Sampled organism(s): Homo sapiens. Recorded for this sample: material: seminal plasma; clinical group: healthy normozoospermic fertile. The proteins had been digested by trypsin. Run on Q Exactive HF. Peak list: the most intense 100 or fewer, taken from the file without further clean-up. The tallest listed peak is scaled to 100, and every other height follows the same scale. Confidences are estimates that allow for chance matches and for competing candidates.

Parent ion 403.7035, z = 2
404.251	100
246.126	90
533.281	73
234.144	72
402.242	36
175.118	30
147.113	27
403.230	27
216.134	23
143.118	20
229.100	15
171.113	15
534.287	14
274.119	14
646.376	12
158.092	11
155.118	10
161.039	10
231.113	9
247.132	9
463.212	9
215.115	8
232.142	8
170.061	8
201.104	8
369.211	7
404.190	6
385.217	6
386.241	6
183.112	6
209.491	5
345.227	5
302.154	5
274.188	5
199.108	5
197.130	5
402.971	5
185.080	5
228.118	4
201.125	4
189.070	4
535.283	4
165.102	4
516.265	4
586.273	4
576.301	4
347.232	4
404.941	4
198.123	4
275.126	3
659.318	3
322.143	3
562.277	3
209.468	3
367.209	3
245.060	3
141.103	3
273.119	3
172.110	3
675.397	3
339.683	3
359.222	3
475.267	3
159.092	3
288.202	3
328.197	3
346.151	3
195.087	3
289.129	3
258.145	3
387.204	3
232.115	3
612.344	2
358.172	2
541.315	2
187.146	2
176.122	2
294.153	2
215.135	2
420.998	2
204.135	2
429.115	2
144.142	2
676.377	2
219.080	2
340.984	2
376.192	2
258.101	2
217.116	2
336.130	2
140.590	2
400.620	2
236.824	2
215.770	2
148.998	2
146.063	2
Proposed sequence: C[Carbamidomethyl]LMGLGR
ID confidence: strong
PTMs: carbamidomethylation on C1; Molecular formula: C32H59N11O9S2; Protein match: Beta-defensin 129 (DEFB129, Q9H1M3)
Annotation:
y(1)	175.118
y(2)	232.142
y(3)	345.227
y(5)	533.281
y(6)	646.376
b(2)	274.119
y(1)-NH3	158.092
y(2)-NH3	215.115
y(3)-NH3	328.197
y(4)-NH3	385.217
y(5)-NH3	516.265
a(2)	246.126
internal LMG	302.154
y(1) isotope	176.122
y(5) isotope	534.287